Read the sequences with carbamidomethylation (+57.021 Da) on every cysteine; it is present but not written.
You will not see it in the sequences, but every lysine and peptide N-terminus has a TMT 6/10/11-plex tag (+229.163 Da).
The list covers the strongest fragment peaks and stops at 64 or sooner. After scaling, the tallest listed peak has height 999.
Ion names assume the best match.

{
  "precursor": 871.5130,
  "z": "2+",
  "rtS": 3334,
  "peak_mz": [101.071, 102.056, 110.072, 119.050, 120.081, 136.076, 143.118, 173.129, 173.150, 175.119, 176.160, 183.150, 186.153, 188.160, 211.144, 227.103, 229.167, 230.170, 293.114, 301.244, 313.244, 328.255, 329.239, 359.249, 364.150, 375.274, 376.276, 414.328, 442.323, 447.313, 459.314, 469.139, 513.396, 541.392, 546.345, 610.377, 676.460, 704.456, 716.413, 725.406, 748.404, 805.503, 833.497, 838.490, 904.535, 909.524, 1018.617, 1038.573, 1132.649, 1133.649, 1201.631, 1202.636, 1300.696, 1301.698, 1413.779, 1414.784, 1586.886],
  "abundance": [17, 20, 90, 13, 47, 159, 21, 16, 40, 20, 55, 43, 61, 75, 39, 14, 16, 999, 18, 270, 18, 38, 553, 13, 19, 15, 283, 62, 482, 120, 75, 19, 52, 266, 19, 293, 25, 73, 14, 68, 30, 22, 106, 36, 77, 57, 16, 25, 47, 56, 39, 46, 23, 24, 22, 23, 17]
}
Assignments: 102.056 [imm. E]; 136.076 [imm. Y]; 230.170 [whole tag]; 293.114 [int YE]; 301.244 [a1]; 329.239 [b1]; 359.249 [y1-NH3]; 364.150 [int YEA]; 376.276 [y1]; 414.328 [a2]; 442.323 [b2]; 447.313 [y2]; 513.396 [a3]; 541.392 [b3]; 610.377 [y3]; 676.460 [a4]; 704.456 [b4]; 725.406 [y4]; 805.503 [a5]; 833.497 [b5]; 838.490 [y5]; 904.535 [b6]; 909.524 [y6]; 1038.573 [y7]; 1132.649 [b8]; 1133.649 [b8 iso1]; 1201.631 [y8]; 1202.636 [y8 iso1]; 1300.696 [y9]; 1301.698 [y9 iso1]; 1413.779 [y10]; 1414.784 [y10 iso1]
Best hit: VLVYEALDYAK
ID confidence: very high, 99%
Not ruled out: none close
Mods: only the fixed ones
Theoretical neutral mass: 1741.0068 Da
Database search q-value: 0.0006
Source protein: Regulator of microtubule dynamics protein 1 (Rmdn1, Q9DCV4)
Observed mass: 1741.011 Da
Residues whose order the peaks leave open: none

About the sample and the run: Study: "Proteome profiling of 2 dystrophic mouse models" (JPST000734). The sample was obtained from Mus musculus. Conditions of this sample: strain: C57BL/6 background; material: tibialis anterior muscle; health: mixed: healthy and Duchenne muscular dystrophy models; time: 80 weeks of age; multiplexed genotypes: wild type, mdx, mdx52 (3 mice each); fraction: IEF fraction 46. Digestion protease: trypsin. Acquired on Q Exactive with HCD.